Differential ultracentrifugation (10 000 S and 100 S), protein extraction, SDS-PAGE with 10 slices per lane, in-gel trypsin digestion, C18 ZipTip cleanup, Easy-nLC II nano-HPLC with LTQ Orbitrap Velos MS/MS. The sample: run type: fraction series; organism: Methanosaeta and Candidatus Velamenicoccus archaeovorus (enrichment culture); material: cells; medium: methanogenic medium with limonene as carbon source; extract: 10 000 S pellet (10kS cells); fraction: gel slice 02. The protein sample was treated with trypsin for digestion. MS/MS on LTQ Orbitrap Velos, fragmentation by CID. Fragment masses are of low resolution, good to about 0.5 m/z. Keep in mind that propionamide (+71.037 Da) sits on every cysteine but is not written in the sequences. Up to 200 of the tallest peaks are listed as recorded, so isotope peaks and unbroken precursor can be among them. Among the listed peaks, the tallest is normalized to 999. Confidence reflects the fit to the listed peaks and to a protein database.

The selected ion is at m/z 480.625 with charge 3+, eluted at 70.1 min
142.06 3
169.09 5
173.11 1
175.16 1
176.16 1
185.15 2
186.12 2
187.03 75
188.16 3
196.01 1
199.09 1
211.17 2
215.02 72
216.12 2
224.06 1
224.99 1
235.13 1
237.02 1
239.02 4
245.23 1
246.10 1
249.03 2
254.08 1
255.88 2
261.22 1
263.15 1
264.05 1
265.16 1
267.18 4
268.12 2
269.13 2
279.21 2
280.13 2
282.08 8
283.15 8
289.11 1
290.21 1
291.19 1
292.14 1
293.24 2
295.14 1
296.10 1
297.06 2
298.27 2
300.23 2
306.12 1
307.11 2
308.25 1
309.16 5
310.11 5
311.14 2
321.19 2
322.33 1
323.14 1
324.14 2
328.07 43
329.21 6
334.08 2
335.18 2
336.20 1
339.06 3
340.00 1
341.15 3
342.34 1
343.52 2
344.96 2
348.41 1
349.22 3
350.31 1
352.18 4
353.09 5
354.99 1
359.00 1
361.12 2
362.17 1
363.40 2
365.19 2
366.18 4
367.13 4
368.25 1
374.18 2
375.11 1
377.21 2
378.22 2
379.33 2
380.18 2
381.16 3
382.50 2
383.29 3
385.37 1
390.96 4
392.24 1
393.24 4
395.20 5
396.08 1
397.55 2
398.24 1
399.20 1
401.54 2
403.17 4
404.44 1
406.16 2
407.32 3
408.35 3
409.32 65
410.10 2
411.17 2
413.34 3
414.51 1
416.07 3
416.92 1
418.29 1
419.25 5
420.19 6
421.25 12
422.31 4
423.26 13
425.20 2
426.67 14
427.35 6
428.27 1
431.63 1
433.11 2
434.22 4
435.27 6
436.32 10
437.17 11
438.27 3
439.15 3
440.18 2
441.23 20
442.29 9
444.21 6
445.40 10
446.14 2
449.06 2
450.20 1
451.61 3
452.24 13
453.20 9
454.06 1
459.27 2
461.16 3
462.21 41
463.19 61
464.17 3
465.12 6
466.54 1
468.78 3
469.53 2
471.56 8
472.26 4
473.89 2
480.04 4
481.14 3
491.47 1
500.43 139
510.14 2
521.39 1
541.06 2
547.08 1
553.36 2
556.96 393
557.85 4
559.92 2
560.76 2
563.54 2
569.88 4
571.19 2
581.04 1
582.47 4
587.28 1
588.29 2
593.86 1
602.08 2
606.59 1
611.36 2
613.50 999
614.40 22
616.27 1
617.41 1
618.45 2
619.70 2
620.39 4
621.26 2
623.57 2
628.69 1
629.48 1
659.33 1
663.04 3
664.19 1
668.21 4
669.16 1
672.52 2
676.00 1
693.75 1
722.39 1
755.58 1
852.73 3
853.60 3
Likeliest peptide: DVILFPLLRPEK [0.90]
Molecular formula: C69H114N16O17; Calculated monoisotopic mass: 1438.8548 Da; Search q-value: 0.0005; Precursor neutral mass: 1438.853 Da; Order not fixed by the main ion series: D1-V2, F5-K12
What each peak is:
500.43 y8 2+
556.96 y9 2+
613.50 y10 2+
409.32 y10 3+
215.02 b2
328.07 b3
441.23 b4